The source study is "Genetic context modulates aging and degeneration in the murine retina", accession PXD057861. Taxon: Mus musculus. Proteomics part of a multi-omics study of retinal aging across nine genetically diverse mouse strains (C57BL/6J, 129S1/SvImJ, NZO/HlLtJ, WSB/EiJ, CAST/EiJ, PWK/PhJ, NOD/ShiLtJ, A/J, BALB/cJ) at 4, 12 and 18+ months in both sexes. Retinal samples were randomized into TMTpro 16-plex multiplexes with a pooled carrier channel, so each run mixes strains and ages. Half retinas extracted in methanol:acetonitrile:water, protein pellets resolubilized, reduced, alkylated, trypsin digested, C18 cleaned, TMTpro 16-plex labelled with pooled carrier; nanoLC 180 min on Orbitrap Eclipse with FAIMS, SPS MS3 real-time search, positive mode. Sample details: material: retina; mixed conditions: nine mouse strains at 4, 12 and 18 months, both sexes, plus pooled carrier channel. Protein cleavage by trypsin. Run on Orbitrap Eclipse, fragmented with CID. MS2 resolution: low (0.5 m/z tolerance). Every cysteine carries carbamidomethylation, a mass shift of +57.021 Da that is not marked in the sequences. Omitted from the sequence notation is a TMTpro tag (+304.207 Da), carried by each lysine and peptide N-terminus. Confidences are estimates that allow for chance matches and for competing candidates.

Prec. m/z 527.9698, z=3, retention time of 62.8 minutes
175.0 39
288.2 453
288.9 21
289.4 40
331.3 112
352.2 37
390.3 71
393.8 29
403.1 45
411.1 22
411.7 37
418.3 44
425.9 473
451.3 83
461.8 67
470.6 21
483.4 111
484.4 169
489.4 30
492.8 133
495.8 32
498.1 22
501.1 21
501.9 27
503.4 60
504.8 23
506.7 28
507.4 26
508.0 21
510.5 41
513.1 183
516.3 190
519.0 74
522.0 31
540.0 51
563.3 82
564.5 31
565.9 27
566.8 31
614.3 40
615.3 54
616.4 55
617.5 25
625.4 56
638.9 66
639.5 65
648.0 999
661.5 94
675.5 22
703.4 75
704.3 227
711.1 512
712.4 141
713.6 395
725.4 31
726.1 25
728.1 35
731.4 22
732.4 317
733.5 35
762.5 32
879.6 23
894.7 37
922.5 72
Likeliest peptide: ALQDFSQVTLR - 98%
Chemical formula: C64[13C]7H117N17[15N]2O21
Error: +1.8 ppm
Matched intensity: 44%
Bond coverage: 7 of 10
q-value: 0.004
From protein: Cytoplasmic FMR1-interacting protein 1 (Cyfip1, Q7TMB8)
Protein's organism: Mus musculus
Observed mass: 1580.888 Da
Order not fixed by the main ion series: A1-L2, Q7-T9
Peaks accounted for:
648.0,b9²⁺
425.9,y7²⁺
288.2,y2
732.4,b4
704.3,b10²⁺
483.4,y8²⁺
703.4,y6
616.4,y5
352.2,y6²⁺
733.5,b4 iso1
489.4,b2
879.6,b5